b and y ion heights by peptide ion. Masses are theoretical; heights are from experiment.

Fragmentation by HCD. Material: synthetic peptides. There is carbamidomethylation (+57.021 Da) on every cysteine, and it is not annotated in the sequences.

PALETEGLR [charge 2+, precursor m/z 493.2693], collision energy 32
peak 169.097 I=100 b2
peak 175.119 I=14 y1
peak 282.181 I=16 b3
peak 288.203 I=1 y2
peak 345.224 I=12 y3
peak 411.224 I=10 b4
peak 444.743 I=4 y8++
peak 474.267 I=4 y4
peak 575.315 I=34 y5
peak 641.314 I=3 b6
peak 698.336 I=2 b7
peak 704.357 I=54 y6
peak 811.420 I=2 b8
peak 817.441 I=71 y7
peak 888.479 I=70 y8

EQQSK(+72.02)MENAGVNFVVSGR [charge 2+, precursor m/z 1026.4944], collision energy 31
peak 175.119 I=24 y1
peak 232.140 I=25 y2
peak 258.108 I=28 b2
peak 319.172 I=100 y3
peak 386.167 I=6 b3
peak 418.241 I=91 y4
peak 473.199 I=13 b4
peak 517.309 I=30 y5
peak 664.378 I=8 y6
peak 673.315 I=22 b5
peak 768.343 I=8 b13++
peak 778.421 I=54 y7
peak 877.489 I=34 y8
peak 934.510 I=94 y9
peak 1005.548 I=60 y10
peak 1118.478 I=11 b9
peak 1119.591 I=47 y11
peak 1175.500 I=12 b10
peak 1248.633 I=37 y12
peak 1274.568 I=8 b11
peak 1379.674 I=54 y13
peak 1579.790 I=11 y14
peak 1666.822 I=13 y15
peak 1794.880 I=6 y16

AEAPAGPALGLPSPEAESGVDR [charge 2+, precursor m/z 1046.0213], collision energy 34
peak 175.119 I=39 y1
peak 201.087 I=13 b2
peak 272.124 I=9 b3
peak 369.177 I=8 b4
peak 446.236 I=9 y4
peak 533.268 I=10 y5
peak 733.348 I=14 y7
peak 959.443 I=17 y9
peak 1143.528 I=100 y11
peak 1313.633 I=33 y13
peak 1426.717 I=11 y14
peak 1594.807 I=9 y16

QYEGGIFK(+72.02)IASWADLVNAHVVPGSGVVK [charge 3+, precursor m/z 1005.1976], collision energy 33
peak 147.113 I=14 y1
peak 173.128 I=9 y3++
peak 246.181 I=11 y2
peak 292.129 I=11 b2
peak 322.192 I=4 y7++
peak 402.271 I=3 y4
peak 421.172 I=10 b3
peak 489.303 I=4 y5
peak 489.790 I=4 y10++
peak 535.215 I=5 b5
peak 546.325 I=4 y6
peak 582.330 I=4 y12++
peak 643.377 I=100 y7
peak 648.299 I=6 b6
peak 688.406 I=8 y14++
peak 742.446 I=32 y8
peak 781.438 I=7 y16++
peak 841.514 I=17 y9
peak 874.478 I=3 y17++
peak 917.994 I=6 y18++
peak 953.513 I=12 y19++
peak 978.573 I=17 y10
peak 1010.055 I=6 y20++
peak 1049.610 I=8 y11
peak 1110.113 I=4 y21++
peak 1163.653 I=22 y12
peak 1183.647 I=8 y22++
peak 1262.722 I=14 y13
peak 1375.806 I=4 y14
peak 1490.833 I=8 y15
peak 1561.870 I=4 y16
peak 1906.018 I=4 y19

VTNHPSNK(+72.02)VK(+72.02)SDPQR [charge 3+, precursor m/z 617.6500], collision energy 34
peak 175.119 I=14 y1
peak 200.619 I=3 y3++
peak 201.123 I=4 b2
peak 315.166 I=3 b3
peak 400.230 I=100 y3
peak 401.706 I=12 y6++
peak 452.225 I=9 b4
peak 475.738 I=28 b8++
peak 515.257 I=10 y4
peak 549.278 I=3 b5
peak 602.289 I=46 y5
peak 636.310 I=2 b6
peak 700.362 I=2 y11++
peak 750.353 I=12 b7
peak 802.405 I=73 y6
peak 876.437 I=3 y14++
peak 901.474 I=13 y7
peak 950.469 I=35 b8
peak 1049.537 I=23 b9
peak 1399.718 I=3 y11

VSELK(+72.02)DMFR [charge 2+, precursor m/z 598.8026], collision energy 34
peak 175.119 I=100 y1
peak 187.108 I=26 b2
peak 316.150 I=19 b3
peak 322.187 I=17 y2
peak 429.234 I=12 b4
peak 441.231 I=12 y6++
peak 453.228 I=23 y3
peak 568.255 I=56 y4
peak 768.371 I=63 y5
peak 881.455 I=60 y6
peak 1010.498 I=46 y7
peak 1097.530 I=59 y8

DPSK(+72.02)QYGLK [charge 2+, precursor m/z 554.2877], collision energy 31
peak 147.113 I=63 y1
peak 213.087 I=44 b2
peak 260.197 I=17 y2
peak 300.119 I=18 b3
peak 314.650 I=1 b5++
peak 317.218 I=53 y3
peak 404.732 I=5 y6++
peak 424.693 I=1 b7++
peak 448.248 I=11 y7++
peak 480.282 I=61 y4
peak 496.774 I=100 y8++
peak 500.235 I=8 b4
peak 608.340 I=51 y5
peak 628.294 I=9 b5
peak 791.357 I=3 b6
peak 808.456 I=46 y6
peak 848.378 I=5 b7
peak 895.488 I=88 y7
peak 961.463 I=3 b8
peak 992.541 I=4 y8

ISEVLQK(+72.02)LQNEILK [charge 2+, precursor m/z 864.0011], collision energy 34
peak 147.113 I=98 y1
peak 201.123 I=100 b2
peak 260.197 I=56 y2
peak 330.166 I=62 b3
peak 373.281 I=17 y3
peak 429.234 I=74 b4
peak 502.324 I=26 y4
peak 542.318 I=19 b5
peak 616.366 I=58 y5
peak 744.425 I=43 y6
peak 857.509 I=99 y7
peak 1057.625 I=78 y8
peak 1185.684 I=86 y9
peak 1298.768 I=66 y10

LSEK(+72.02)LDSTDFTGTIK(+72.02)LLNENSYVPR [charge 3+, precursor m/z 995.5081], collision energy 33
peak 175.119 I=39 y1
peak 186.124 I=3 y3++
peak 201.123 I=7 b2
peak 272.172 I=100 y2
peak 330.166 I=9 b3
peak 371.240 I=32 y3
peak 423.216 I=2 b7++
peak 530.282 I=22 b4
peak 534.303 I=10 y4
peak 621.336 I=11 y5
peak 643.366 I=12 b5
peak 734.346 I=2 b13++
peak 735.378 I=22 y6
peak 758.393 I=11 b6
peak 845.425 I=5 b7
peak 864.421 I=20 y7
peak 946.473 I=4 b8
peak 978.464 I=65 y8
peak 1061.500 I=10 b9
peak 1091.548 I=56 y9
peak 1204.632 I=45 y10
peak 1208.568 I=6 b10
peak 1309.616 I=4 b11
peak 1404.748 I=33 y11
peak 1467.685 I=5 b13
peak 1517.832 I=5 y12
peak 1580.769 I=3 b14
peak 1675.901 I=3 y14

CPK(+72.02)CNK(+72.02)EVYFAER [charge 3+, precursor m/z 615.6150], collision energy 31
peak 175.119 I=38 y1
peak 188.103 I=1 y3++
peak 261.637 I=1 y4++
peak 304.162 I=5 y2
peak 343.169 I=6 y5++
peak 366.644 I=1 b5++
peak 375.199 I=27 y3
peak 392.703 I=1 y6++
peak 522.267 I=57 y4
peak 531.223 I=2 b7++
peak 557.282 I=2 y8++
peak 685.330 I=100 y5
peak 732.280 I=10 b5
peak 784.399 I=48 y6
peak 842.904 I=1 y12++
peak 913.441 I=26 y7
peak 1113.557 I=2 y8

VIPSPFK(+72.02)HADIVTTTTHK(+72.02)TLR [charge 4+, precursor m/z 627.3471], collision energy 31
peak 175.119 I=24 y1
peak 197.127 I=3 y4+++
peak 213.160 I=42 b2
peak 288.203 I=3 y2
peak 363.716 I=17 y5++
peak 389.251 I=12 y3
peak 397.245 I=5 b4
peak 414.240 I=17 y6++
peak 464.764 I=11 y7++
peak 493.273 I=1 b13+++
peak 494.297 I=2 b5
peak 515.288 I=17 y8++
peak 565.812 I=29 y9++
peak 582.806 I=13 b10++
peak 589.367 I=20 y4
peak 615.346 I=7 y10++
peak 622.674 I=14 y15+++
peak 671.697 I=11 y16+++
peak 671.888 I=7 y11++
peak 704.048 I=100 y17+++
peak 726.426 I=28 y5
peak 729.402 I=13 y12++
peak 733.059 I=30 y18+++
peak 740.395 I=3 b19+++
peak 764.920 I=8 y13++
peak 765.409 I=56 y19+++
peak 827.473 I=26 y6
peak 833.450 I=23 y14++
peak 928.521 I=21 y7
peak 933.508 I=16 y15++
peak 959.507 I=3 b17++
peak 978.541 I=2 b8
peak 1007.042 I=6 y16++
peak 1029.569 I=17 y8
peak 1055.568 I=21 y17++
peak 1099.084 I=3 y18++
peak 1130.616 I=36 y9
peak 1147.611 I=1 y19++
peak 1164.605 I=3 b10
peak 1229.685 I=11 y10
peak 1342.769 I=1 y11
peak 1457.796 I=2 y12
peak 1528.833 I=1 y13

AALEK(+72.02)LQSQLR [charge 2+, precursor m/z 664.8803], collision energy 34
peak 143.081 I=13 b2
peak 175.119 I=35 y1
peak 256.166 I=23 b3
peak 288.203 I=13 y2
peak 385.208 I=11 b4
peak 416.262 I=10 y3
peak 472.780 I=6 y7++
peak 503.294 I=52 y4
peak 585.324 I=11 b5
peak 593.843 I=2 y9++
peak 631.352 I=78 y5
peak 698.408 I=2 b6
peak 744.436 I=100 y6
peak 944.552 I=83 y7
peak 1073.595 I=67 y8
peak 1186.679 I=18 y9

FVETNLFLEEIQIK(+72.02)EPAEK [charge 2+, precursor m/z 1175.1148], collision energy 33
peak 147.113 I=29 y1
peak 247.144 I=30 b2
peak 276.155 I=14 y2
peak 347.193 I=13 y3
peak 376.187 I=23 b3
peak 444.245 I=100 y4
peak 477.234 I=25 b4
peak 573.288 I=27 y5
peak 704.361 I=20 b6
peak 773.404 I=53 y6
peak 886.488 I=18 y7
peak 1014.547 I=37 y8
peak 1127.631 I=14 y9
peak 1256.673 I=24 y10
peak 1385.716 I=33 y11
peak 1498.800 I=33 y12
peak 1645.868 I=25 y13

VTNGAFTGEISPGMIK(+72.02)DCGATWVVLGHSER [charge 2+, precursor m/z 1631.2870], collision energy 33
peak 175.119 I=26 y1
peak 391.194 I=50 y3
peak 528.253 I=43 y4
peak 585.274 I=98 y5
peak 698.358 I=77 y6
peak 797.426 I=100 y7
peak 877.405 I=18 b9
peak 896.495 I=27 y8
peak 1082.574 I=34 y9
peak 1183.622 I=22 y10
peak 1254.659 I=18 y11
peak 1311.680 I=21 y12